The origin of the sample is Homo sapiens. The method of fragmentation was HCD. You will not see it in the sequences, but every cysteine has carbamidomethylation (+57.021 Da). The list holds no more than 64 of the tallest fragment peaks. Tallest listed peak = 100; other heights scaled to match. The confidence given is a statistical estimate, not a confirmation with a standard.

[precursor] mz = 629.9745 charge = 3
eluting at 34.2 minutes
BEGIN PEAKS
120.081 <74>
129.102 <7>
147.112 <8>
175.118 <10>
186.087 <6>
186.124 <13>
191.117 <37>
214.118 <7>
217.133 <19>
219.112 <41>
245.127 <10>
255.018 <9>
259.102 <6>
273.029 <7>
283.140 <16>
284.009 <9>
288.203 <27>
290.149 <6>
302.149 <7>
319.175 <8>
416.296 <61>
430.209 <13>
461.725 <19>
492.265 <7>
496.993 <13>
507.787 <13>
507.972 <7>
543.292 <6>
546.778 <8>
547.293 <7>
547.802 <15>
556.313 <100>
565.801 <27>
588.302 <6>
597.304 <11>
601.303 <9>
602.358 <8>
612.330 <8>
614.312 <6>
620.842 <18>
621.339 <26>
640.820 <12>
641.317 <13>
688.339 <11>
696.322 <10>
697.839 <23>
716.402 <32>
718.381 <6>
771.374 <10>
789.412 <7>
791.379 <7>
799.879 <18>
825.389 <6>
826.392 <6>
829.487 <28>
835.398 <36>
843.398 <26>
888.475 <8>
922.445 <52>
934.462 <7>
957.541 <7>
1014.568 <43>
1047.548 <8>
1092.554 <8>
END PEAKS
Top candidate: FAAGFNSTGLPHSHSTTR (secure)
PTMs: none | Chemical formula: C82H122N26O26 | Precursor mass error: -0.4 ppm | Explained intensity: 39% | Backbone bonds with an ion: 12 of 17 | Source protein: Neuroligin-3 (NLGN3, Q9NZ94) | Position in protein: 830-847 | Residues the ladder does not order: F1-A2, G9-L10, H14-T17
Peaks accounted for:
120.081,immonium F
175.118,y1
191.117,a2
219.112,b2
290.149,b3
461.725,y8++
546.778,y10++
588.302,y11-H2O++
597.304,y11++
601.303,y5
640.820,y12++
641.317,y12++ 13C
688.339,y6
697.839,y13++
771.374,y14++
791.379,y15-NH3++
799.879,y15++
825.389,y7
826.392,y16-H2O++
835.398,y16++
922.445,y8
1092.554,y10